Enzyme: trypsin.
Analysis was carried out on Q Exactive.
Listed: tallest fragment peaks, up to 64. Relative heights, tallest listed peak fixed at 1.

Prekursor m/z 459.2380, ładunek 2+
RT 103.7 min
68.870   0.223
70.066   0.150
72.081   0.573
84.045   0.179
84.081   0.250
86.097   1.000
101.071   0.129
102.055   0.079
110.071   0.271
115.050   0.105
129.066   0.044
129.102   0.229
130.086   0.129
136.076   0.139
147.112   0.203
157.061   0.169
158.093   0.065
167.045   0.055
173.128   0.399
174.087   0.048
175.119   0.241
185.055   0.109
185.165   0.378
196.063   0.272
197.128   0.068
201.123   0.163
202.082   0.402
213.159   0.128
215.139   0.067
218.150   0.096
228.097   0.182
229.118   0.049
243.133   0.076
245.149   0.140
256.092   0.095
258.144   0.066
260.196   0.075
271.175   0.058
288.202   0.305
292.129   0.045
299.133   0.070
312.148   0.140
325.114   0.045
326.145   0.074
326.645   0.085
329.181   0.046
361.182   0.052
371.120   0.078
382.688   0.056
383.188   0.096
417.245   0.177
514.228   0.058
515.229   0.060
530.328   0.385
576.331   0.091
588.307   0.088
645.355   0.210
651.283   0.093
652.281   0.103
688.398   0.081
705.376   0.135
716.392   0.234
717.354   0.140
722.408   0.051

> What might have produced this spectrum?
SNADLELR
Reliability: very strong
Other possibilities: none found

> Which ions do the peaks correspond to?
84.045 imm E-H2O, 86.097 imm L/I, 102.055 imm E, 158.093 y1-NH3, 174.087 a2, 175.119 y1, 185.055 b2-NH3, 202.082 b2, 256.092 b3-NH3, 271.175 y2-NH3, 288.202 y2, 371.120 b4-NH3, 417.245 y3, 530.328 y4, 645.355 y5, 716.392 y6

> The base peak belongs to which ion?
m/z 86.097 is identified as imm L/I, representing the immonium ion of leucine or isoleucine.